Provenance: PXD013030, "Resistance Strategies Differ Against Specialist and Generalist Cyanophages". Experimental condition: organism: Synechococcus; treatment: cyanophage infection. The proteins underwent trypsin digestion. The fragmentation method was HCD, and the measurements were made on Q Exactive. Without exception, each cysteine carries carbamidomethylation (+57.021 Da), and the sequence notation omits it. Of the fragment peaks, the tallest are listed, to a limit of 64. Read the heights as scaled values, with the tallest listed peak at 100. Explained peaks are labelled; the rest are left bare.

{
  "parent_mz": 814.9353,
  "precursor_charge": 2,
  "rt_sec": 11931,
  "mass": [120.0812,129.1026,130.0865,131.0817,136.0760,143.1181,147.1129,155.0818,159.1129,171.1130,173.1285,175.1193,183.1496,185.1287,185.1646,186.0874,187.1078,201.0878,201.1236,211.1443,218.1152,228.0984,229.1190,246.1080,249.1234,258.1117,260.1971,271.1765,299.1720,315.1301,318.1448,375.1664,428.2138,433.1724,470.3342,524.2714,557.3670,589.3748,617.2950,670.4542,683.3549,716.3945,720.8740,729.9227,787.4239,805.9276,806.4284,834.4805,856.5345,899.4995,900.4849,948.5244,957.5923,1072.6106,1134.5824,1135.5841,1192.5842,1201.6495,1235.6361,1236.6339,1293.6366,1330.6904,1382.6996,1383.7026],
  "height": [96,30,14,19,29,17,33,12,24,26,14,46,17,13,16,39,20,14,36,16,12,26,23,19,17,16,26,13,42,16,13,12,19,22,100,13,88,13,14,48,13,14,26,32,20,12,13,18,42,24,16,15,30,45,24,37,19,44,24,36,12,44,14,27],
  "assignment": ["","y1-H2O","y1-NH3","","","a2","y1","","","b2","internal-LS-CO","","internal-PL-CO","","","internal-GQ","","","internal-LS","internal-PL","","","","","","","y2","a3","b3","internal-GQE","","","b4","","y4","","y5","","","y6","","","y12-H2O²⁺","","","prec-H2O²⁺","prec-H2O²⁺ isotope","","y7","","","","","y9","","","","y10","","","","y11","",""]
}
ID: LGQEEDTWLSPLLK, probability 0.99
PTMs: none; Chemical formula: C74H117N17O24; Calculated monoisotopic mass: 1627.8457 Da; Bonds covered: 10 of 13; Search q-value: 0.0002; Precursor neutral mass: 1627.856 Da; Residues whose order the peaks leave open: L1-G2, D6-T7, P11-L12